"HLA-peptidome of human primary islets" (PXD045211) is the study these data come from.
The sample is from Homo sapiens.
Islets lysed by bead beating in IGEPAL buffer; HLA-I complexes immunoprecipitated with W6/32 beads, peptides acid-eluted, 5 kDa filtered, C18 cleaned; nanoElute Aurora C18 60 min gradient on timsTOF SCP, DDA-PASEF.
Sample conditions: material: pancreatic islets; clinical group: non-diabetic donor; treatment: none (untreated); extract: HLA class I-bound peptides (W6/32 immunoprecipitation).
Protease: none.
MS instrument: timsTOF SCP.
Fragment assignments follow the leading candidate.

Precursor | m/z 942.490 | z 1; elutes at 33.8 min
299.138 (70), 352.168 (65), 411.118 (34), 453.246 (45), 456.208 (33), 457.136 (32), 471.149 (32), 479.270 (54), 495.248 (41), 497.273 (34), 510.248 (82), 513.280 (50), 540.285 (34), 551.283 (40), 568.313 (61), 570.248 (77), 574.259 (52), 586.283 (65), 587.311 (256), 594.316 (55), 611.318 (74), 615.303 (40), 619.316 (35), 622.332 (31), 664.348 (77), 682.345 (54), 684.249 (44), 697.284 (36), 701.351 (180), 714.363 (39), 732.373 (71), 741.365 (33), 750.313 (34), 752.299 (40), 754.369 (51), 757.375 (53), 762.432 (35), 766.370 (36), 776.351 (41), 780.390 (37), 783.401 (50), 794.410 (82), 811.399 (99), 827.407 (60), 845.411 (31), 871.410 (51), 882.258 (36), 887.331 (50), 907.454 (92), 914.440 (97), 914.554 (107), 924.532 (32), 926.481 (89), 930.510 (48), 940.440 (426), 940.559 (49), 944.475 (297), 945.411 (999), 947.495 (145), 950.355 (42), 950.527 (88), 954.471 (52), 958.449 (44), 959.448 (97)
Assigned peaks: 587.311 (y6) | 701.351 (y7) | 453.246 (b4) | 540.285 (b5) | 611.318 (b6) | 682.345 (b7) | 811.399 (b8) | 664.348 (b7-H2O) | 783.401 (a8)
Assignment: IQNPSAAEL (very high, 99%)
Molecular formula: C40H67N11O15 | Monoisotopic mass: 941.4818 Da | Explained intensity: 16% | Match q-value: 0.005